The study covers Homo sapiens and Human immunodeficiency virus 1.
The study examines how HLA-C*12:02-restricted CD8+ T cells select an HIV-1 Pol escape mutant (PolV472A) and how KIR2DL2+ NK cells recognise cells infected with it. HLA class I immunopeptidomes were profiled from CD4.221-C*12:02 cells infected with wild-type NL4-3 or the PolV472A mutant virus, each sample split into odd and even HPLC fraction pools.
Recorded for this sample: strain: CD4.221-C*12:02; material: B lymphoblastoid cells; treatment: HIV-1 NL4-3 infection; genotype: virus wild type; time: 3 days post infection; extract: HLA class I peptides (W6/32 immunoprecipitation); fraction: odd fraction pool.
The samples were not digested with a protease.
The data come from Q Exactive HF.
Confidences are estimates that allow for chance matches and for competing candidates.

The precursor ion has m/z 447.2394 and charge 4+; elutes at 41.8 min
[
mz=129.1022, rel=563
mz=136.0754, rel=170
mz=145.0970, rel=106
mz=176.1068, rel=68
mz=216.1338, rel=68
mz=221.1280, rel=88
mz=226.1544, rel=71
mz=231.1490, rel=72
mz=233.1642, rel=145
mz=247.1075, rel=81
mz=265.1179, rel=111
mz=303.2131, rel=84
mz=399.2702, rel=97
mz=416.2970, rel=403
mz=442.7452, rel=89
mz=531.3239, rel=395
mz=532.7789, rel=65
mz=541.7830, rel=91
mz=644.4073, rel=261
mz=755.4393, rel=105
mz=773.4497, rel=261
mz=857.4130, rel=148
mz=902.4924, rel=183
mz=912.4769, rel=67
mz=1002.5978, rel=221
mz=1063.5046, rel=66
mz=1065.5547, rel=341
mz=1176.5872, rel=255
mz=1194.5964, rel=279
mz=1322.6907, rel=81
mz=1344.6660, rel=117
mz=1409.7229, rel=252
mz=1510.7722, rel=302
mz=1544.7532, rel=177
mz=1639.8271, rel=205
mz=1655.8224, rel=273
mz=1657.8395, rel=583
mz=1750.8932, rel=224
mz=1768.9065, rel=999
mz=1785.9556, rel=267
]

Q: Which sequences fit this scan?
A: KFTSKEYEEIDKRI, probability 99%

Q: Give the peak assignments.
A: 136.0754 (immonium Y); 216.1338 (internal SK); 399.2702 (y_3-NH3+); 416.2970 (y_3+); 531.3239 (y_4+); 644.4073 (y_5+); 755.4393 (y_6-H2O+); 773.4497 (y_6+); 902.4924 (y_7+); 1065.5547 (y_8+); 1176.5872 (y_9-H2O+); 1194.5964 (y_9+); 1322.6907 (y_10+); 1409.7229 (y_11+); 1510.7722 (y_12+); 1639.8271 (y_13-H2O+); 1657.8395 (y_13+)

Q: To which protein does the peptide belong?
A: Phospholipid-transporting ATPase IF (ATP11B, Q9Y2G3, Homo sapiens), residues 634 to 647.

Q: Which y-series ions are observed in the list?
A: y3, y4, y5, y6, y7, y8, y9, y10, y11, y12 and y13.